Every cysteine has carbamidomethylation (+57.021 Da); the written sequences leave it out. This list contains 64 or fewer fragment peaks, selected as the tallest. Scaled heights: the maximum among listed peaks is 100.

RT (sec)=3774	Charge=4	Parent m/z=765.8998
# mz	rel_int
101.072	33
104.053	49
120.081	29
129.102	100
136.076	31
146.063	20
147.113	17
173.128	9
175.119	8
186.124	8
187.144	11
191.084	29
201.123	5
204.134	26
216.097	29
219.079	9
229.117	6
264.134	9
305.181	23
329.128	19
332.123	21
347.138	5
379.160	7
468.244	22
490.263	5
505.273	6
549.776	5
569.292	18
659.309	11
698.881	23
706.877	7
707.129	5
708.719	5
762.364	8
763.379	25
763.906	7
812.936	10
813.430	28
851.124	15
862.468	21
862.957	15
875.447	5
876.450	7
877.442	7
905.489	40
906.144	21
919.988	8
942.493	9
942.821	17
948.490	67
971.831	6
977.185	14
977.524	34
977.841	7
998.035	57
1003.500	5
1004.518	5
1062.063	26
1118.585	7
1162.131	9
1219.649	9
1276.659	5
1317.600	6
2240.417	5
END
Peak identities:
147.113: y1 +K
204.134: y2 +G
305.181: y3 +T
468.244: y4 +Y
569.292: y5 +T
698.881: y13(2+)
812.936: y15(2+) +VE
862.468: y16(2+) +V
919.988: y17(2+) +D
948.490: y18(2+) +G
998.035: y19(2+) +V
1062.063: y20(2+) +K
1162.131: y22(2+) +SL
1219.649: y23(2+) +D
813.430: y23(3+)
851.124: y24(3+) +L
905.489: y25(3+) +Y
977.185: y27(3+) +SQ
219.079: b2 +MS
347.138: b3 +Q
129.102: y1-H2O
186.124: y2-H2O
329.128: b3-H2O
191.084: a2
173.128: SL-CO internal
201.123: SL internal
216.097: SQ internal
229.117: LD internal
379.160: SQY internal
101.072: Imm-Q
104.053: Imm-M
120.081: Imm-F
136.076: Imm-Y
977.524: y27(3+) M+1
Rank 1: MSQYLDSLKVGDVVEFRGPSGLLTYTGK (99%)
Modifications: none | Theoretical neutral mass: 3059.5638 Da | Precursor mass error: +2.1 ppm | Protein's organism: Homo sapiens | Precursor neutral mass: 3059.570 Da

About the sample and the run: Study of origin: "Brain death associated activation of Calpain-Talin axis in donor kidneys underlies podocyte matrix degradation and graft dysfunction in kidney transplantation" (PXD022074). The sample analysed here came from Homo sapiens. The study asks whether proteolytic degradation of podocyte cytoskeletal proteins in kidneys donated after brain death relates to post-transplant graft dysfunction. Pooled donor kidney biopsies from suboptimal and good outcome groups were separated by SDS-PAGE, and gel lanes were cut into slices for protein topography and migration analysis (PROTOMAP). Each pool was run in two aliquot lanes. The sample: run type: fraction series; material: kidney cortex biopsy, pooled; fraction: gel slice 17. The digesting enzyme was trypsin. The experiment used Q Exactive HF as its mass spectrometer.